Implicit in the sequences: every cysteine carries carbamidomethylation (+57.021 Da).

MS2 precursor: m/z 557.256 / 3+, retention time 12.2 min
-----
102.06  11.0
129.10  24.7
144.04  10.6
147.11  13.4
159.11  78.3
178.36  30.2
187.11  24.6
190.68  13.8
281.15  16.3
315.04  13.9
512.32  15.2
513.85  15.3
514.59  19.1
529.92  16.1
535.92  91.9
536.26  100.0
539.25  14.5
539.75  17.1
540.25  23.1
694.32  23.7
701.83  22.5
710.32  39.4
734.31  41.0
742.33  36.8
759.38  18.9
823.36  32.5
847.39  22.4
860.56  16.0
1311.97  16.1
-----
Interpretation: SVERDM[Oxidation]IEDEM[Oxidation]RK
Confidence: 0.90
Modified residues: oxidation on M6 and oxidation on M11; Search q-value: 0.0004; From protein: LPS-assembly lipoprotein LptE (lptE, Q9KTE8); Species: Vibrio cholerae; Residues the ladder does not order: S1-V2, E3-M6, D9-R12
Identified fragments:
- 102.06: immonium E
- 129.10: y1-H2O
- 147.11: y1
- 159.11: a2
- 187.11: b2
- 281.15: y4-H2O^2+
- 535.92: p-CH4SO^3+
- 536.26: p-CH4SO^3+ isotope
- 694.32: y5
- 710.32: y11-CH4SO^2+
- 734.31: b6
- 742.33: y11^2+
- 823.36: y6
- 847.39: b7

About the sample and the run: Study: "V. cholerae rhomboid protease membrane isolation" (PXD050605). Source species: Vibrio cholerae O1 biovar El Tor str. N16961. Experimental condition: strain: N16961; material: membrane fraction; fraction: gel band 10. The peptides come from proteins digested with trypsin. Data were collected on Orbitrap Fusion Lumos.